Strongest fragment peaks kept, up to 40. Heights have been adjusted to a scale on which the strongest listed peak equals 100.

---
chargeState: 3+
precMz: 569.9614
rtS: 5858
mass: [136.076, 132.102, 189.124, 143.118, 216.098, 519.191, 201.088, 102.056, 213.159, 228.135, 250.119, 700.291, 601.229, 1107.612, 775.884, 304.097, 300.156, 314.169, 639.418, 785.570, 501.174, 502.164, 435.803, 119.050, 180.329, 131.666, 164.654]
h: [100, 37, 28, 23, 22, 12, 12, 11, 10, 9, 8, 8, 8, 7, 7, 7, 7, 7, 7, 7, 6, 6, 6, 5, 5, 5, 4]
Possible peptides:
#1 TNMGDVVLAEVLNYGL (high)
Modifications: none
Formula: C75H122N18O25S
Monoisotopic mass: 1706.8549 Da
Error: +4.4 ppm
Backbone bonds with an ion: 4 of 15
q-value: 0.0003
Neutral mass: 1706.862 Da
Order taken from the database: T1-N2, M3-D5, V6-Y14
Identified fragments:
* 102.056 = immonium E
* 132.102 = y1
* 136.076 = immonium Y
* 189.124 = y2
* 201.088 = int AE
* 213.159 = int VL
* 216.098 = b2
* 228.135 = int LN
* 300.156 = int AEV
* 304.097 = int MGD
* 314.169 = int DVV
* 501.174 = b5-H2O
* 502.164 = b5-NH3
* 519.191 = b5
* 601.229 = b6-NH3
* 700.291 = b7-NH3

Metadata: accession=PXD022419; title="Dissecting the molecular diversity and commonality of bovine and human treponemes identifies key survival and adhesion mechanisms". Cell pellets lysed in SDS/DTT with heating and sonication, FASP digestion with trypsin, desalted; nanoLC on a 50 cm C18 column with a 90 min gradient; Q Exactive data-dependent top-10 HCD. The peptides come from proteins digested with trypsin. Measurements were performed with Q Exactive as the instrument.